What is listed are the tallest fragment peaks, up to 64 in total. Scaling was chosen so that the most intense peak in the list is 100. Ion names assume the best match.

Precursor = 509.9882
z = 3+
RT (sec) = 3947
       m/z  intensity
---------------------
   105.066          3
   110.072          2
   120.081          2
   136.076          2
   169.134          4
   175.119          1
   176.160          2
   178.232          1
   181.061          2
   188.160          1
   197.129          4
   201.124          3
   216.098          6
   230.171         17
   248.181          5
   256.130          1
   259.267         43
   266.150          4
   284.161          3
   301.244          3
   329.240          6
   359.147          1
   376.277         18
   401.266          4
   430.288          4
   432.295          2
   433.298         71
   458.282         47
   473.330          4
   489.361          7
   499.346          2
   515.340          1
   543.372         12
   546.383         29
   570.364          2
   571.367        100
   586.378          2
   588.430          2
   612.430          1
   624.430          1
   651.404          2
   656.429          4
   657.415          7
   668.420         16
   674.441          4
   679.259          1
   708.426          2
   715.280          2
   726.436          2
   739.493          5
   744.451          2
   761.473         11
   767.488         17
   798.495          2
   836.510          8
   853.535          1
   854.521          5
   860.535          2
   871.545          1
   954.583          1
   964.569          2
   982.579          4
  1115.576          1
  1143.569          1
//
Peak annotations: 169.134 int PV-CO, 197.129 int PV, 216.098 int SQ, 230.171 intact tag, 266.150 int PVS-H2O, 284.161 int PVS, 301.244 a1, 329.240 b1, 376.277 y1, 430.288 a2, 433.298 y2, 458.282 b2, 543.372 a3, 546.383 y3, 571.367 b3, 656.429 y4-H2O, 657.415 y4-NH3, 668.420 b4, 674.441 y4, 739.493 a5, 744.451 y5-NH3, 761.473 y5, 767.488 b5, 836.510 b6-H2O, 854.521 b6, 860.535 y6, 954.583 a7, 964.569 b7-H2O, 982.579 b7
Top candidate: (+229.16)-VEIPVSQLGK(+229.16), probability 99%
Elemental formula: C64[13C]8H124N14[15N]2O19
Explained intensity: 78%
Taxon: Bacillus subtilis
Order taken from the database: none

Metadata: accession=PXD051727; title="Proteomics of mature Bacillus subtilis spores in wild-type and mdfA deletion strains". The material is from Bacillus subtilis PY79. Conditions of this sample: strain: PY79; material: mature spores; extract: high pH reversed-phase peptide fraction; fraction: 5. Protein cleavage by trypsin. MS/MS acquired on Orbitrap Fusion.